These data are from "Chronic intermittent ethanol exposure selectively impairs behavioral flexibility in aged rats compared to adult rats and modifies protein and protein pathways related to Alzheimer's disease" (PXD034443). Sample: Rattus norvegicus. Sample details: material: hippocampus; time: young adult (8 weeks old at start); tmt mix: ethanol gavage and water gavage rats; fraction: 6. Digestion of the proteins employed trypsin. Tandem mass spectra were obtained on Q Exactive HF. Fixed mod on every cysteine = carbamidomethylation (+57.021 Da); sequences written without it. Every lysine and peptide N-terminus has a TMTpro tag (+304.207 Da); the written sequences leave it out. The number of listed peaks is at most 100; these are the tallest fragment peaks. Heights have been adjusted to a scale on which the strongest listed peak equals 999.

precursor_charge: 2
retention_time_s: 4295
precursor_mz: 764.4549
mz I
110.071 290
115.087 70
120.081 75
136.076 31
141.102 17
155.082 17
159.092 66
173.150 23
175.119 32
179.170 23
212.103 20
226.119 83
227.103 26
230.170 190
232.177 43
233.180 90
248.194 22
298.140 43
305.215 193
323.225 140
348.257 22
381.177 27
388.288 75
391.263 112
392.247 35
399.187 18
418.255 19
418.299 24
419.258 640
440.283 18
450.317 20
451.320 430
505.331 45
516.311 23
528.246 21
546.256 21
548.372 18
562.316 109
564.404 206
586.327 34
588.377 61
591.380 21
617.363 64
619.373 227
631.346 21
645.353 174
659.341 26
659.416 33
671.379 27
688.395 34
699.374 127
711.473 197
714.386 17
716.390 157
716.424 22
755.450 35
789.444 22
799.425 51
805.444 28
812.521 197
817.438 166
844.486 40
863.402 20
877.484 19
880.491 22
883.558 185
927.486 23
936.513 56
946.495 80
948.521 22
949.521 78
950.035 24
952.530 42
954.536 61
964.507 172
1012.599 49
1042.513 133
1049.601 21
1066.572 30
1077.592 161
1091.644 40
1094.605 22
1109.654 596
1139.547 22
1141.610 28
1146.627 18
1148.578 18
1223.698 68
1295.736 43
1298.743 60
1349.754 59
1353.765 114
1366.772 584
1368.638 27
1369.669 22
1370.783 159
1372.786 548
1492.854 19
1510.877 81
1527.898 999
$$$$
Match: NPEATFLK
How sure: high
Modifications: only the fixed ones
Precursor error: -0.1 ppm
Intensity explained: 53%
Cleavages seen: 7 of 7
Observed mass: 1526.895 Da
Fragment assignments: y1 at 451.320; y2 at 564.404; y3 at 711.473; y4 at 812.521; y5 at 883.558; y6 at 1012.599; y7 at 1109.654; b1 at 419.258; b2 at 516.311; b3 at 645.353; b4 at 716.390; b5 at 817.438; b6 at 964.507; b7 at 1077.592; y7-H2O at 1091.644; b5-H2O at 799.425; b6-H2O at 946.495; a1 at 391.263; a3 at 617.363; a4 at 688.395; a5 at 789.444; a6 at 936.513; a7 at 1049.601; parent-H2O++ at 755.450; parent at 1527.898; PEA internal at 298.140; PEAT internal at 399.187; PEATF internal at 546.256; PEATFL internal at 659.341; immonium F at 120.081; tag ion at 305.215